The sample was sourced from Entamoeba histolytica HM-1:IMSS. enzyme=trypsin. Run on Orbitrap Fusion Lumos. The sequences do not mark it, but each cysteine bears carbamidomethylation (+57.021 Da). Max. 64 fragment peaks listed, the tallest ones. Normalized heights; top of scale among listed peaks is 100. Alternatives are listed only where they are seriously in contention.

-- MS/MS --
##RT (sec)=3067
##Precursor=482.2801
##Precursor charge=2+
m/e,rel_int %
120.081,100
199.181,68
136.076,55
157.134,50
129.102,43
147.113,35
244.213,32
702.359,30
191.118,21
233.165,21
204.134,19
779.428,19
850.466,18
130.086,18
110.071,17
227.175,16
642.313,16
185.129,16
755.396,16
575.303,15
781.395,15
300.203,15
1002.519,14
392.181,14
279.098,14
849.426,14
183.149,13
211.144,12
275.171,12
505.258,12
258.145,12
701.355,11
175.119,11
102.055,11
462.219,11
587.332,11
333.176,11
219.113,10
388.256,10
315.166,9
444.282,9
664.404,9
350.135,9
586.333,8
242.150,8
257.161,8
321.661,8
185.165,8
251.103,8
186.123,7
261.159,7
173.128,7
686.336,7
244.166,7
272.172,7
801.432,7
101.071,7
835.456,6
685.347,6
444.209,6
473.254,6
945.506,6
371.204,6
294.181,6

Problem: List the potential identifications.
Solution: LADYLIQK, 0.99

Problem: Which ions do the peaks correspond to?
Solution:
- Imm-Q, 101.071
- y1-H2O, 129.102
- y1-NH3, 130.086
- Imm-Y, 136.076
- y1, 147.113
- a2, 157.134
- b2, 185.129
- y2-H2O, 257.161
- y2-NH3, 258.145
- y2, 275.171
- internal ADY, 350.135
- y3, 388.256
- internal DYL, 392.181
- y5, 664.404
- y6, 779.428
- y7, 850.466

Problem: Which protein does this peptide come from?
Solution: Profilin (EHI_109900, C4M3K9), residues 120 to 127.